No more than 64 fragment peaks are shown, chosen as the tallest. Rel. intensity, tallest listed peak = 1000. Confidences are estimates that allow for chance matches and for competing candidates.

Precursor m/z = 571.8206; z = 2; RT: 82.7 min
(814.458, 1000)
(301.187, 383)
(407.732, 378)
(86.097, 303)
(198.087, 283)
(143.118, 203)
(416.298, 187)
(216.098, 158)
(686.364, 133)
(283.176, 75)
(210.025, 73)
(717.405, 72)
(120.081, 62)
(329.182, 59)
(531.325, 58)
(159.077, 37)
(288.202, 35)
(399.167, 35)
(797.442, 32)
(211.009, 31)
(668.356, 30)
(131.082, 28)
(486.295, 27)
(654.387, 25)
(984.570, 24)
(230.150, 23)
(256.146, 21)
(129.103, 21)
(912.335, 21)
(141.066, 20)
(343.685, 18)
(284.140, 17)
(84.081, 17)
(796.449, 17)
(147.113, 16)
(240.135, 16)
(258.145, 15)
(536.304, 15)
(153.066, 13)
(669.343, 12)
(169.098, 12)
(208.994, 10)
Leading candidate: ASGIPWDLRK
Est. probability: 0.99
Elemental formula: C52H83N15O14
Monoisotopic mass: 1141.6244 Da
Precursor mass error: +2.0 ppm
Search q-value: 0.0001
Source protein: NAD(P)H-quinone oxidoreductase subunit H, chloroplastic (ndhH, P56753)
Protein positions: 226-235
Measured neutral mass: 1141.627 Da
Residues whose order the peaks leave open: L8-R9
Ions assigned: y1 +K = 147.113, y3 +LR = 416.298, y4 +D = 531.325, y5 +W = 717.405, y6 +P = 814.458, y6(2+) = 407.732, y8 +GI = 984.570, y9(2+) +S = 536.304, b2 +AS = 159.077, b3 +G = 216.098, b4 +I = 329.182, y1-18 = 129.103, y6-18 = 796.449, b2-18 = 141.066, b3-18 = 198.087, a2 = 131.082, a4 = 301.187, internal-SGI-18 = 240.135, internal-PW-28 = 256.146, internal-SGI = 258.145, internal-PW = 284.140, internal-PWD = 399.167, internal-PWDLR = 668.356, imm. K-17 = 84.081, imm. L/I = 86.097

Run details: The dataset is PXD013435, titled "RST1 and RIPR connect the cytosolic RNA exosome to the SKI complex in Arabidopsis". Taxon: Arabidopsis thaliana. Co-immunoprecipitation proteomics in Arabidopsis flower buds to identify partners of the cytosolic RNA exosome. GFP-tagged RST1, RIPR, RRP41, RRP45B/CER7 and RRP45A were used as baits, compared with control IPs (wild type or free GFP with anti-GFP antibodies, and anti-HA IPs). Sample conditions: strain: Col-0; material: flower buds. The protease used was trypsin. Measured on Q Exactive.